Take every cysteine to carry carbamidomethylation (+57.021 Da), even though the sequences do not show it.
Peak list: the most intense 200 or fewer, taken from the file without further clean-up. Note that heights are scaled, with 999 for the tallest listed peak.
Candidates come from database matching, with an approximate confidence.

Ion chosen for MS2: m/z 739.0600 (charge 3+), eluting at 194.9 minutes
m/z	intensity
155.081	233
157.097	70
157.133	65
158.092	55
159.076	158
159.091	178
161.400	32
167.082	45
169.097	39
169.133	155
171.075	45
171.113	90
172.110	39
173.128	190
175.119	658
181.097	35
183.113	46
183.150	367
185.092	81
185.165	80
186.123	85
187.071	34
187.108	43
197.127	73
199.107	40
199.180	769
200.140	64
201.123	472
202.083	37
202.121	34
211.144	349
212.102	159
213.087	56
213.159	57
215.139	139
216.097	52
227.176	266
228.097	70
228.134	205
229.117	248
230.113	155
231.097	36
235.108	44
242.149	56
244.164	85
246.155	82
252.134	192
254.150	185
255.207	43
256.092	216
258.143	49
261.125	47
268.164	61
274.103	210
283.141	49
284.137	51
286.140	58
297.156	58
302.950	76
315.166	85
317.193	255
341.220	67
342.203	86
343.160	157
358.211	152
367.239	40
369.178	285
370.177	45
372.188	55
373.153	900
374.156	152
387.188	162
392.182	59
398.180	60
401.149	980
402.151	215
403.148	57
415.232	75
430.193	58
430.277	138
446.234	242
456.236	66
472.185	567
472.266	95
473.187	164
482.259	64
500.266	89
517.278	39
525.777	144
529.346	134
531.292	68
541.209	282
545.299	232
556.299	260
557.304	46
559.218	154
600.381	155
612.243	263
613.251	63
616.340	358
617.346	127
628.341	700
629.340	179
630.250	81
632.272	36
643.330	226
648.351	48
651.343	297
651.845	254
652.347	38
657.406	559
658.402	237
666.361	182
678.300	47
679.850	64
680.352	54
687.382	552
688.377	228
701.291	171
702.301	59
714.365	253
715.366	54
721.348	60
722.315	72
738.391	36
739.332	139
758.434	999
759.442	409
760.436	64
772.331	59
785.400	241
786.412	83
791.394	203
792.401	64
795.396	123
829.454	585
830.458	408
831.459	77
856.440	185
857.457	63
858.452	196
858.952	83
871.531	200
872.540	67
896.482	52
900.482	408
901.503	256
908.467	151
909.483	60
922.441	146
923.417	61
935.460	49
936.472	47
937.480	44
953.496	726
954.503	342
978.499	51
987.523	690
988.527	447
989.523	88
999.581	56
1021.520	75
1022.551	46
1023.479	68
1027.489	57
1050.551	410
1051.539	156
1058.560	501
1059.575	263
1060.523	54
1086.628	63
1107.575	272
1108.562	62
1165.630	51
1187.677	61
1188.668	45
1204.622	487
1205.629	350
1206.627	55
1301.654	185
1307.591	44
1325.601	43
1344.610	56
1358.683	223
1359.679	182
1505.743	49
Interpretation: ALNTLARCSGIASAAAAAVEAAR
Match confidence: firm, 98%
PTMs: only the fixed ones | Molecular formula: C91H159N31O31S | Calculated mass: 2214.1539 Da | Precursor mass error: +1.9 ppm | Intensity explained: 21% | Source protein: Nicotinate-nucleotide pyrophosphorylase [carboxylating] (QPRT, Q15274) | Species: Homo sapiens | Precursor neutral mass: 2214.158 Da
Peak annotations: b9 (987.523); y1 (175.119); y9 (829.454); y7 (687.382); y12 (1058.560); b9 isotope (988.527); b8 (900.482); y9 isotope (830.458); y6 (616.340); y3 (317.193); y4 (446.234); y5 (545.299); internal ASA-H2O (212.102); internal ASA (230.113); y19 2+ (908.467); y6 isotope (617.346); b9 2nd isotope (989.523); y2 (246.155); y9 2nd isotope (831.459); y9 2+ (415.232); a2 (157.133); b10-NH3 (1027.489); internal GIA (242.149); y1-NH3 (158.092); internal SGI (258.143)
Likely also present: GKEDPWNSITSGALTGAVLAAR [z=3] - b2 (186.123); b3 (315.166); b4 (430.193); y4 (430.277); y5 (529.346); y6 (600.381); y7 (657.406); y9 (871.531); y12 (1086.628); y13 (1187.677)

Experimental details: In terms of species, the sample is from Homo sapiens. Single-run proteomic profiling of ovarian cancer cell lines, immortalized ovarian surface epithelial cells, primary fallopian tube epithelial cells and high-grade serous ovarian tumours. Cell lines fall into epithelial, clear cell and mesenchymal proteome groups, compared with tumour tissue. Sample conditions: material: cell line; strain: JHOS4. Fragmented by HCD.